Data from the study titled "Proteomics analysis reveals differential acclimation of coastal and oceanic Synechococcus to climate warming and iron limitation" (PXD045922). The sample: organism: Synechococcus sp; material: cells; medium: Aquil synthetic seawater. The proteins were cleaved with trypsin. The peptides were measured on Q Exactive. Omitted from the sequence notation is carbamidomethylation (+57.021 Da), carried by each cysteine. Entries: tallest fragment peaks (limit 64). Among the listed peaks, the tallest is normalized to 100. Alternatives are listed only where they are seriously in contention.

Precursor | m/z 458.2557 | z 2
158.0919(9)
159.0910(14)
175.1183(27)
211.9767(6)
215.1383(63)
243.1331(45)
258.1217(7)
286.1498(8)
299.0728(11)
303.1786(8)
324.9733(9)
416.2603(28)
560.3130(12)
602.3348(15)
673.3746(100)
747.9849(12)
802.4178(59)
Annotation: 175.1183 y1 +R, 303.1786 y2 +Q, 416.2603 y3 +L, 602.3348 y4 +W, 673.3746 y5 +A, 802.4178 y6 +E, 243.1331 b2 +LE, 158.0919 y1-17, 286.1498 y2-17, 215.1383 a2, 258.1217 internal-AW, 159.0910 W immonium
Candidate: LEAWLQR, secure, 99%
Calculated monoisotopic mass: 914.4974 Da | Precursor error: -0.6 ppm | Order taken from the database: none